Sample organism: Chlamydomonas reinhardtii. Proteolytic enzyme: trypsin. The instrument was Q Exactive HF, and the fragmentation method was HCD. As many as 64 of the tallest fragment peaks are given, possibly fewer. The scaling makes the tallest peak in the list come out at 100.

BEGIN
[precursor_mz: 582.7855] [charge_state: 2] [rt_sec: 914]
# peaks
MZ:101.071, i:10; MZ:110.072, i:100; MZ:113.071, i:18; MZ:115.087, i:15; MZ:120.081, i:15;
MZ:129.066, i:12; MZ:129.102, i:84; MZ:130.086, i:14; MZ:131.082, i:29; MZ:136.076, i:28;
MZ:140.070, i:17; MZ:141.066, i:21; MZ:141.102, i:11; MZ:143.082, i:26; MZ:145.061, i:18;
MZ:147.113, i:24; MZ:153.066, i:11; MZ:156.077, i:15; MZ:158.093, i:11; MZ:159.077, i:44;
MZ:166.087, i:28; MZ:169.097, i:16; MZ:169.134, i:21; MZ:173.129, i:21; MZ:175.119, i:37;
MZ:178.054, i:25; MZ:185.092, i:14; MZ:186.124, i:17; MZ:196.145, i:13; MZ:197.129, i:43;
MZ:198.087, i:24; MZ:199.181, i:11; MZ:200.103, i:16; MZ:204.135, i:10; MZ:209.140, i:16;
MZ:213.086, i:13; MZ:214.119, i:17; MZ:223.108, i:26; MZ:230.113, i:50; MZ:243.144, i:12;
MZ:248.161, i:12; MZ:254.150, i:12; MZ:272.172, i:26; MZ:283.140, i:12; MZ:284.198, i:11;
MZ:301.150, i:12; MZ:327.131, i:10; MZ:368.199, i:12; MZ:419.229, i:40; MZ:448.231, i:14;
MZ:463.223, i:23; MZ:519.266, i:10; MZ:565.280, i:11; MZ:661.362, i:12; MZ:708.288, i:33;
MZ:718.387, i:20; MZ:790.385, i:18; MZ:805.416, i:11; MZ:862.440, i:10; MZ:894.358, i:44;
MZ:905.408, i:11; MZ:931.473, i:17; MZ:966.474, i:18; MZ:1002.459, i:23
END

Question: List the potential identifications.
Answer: {"GTGSGSGGGKPVGF": "99%"}

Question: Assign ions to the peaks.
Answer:
* 166.087 = y1
* 223.108 = y2
* 419.229 = y4
* 661.362 = y7
* 718.387 = y8
* 805.416 = y9
* 862.440 = y10
* 159.077 = b2
* 931.473 = y11-H2O
* 141.066 = b2-H2O
* 198.087 = b3-H2O
* 463.223 = b12-NH3^2
* 131.082 = a2
* 243.144 = int(GGK)
* 254.150 = int(PVG)
* 120.081 = Imm-F

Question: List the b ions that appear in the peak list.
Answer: b2.

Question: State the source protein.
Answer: Cyclic nucleotide-binding domain-containing protein (CHLRE_07g354650v5, A0A2K3DLJ1), residues 615 to 628.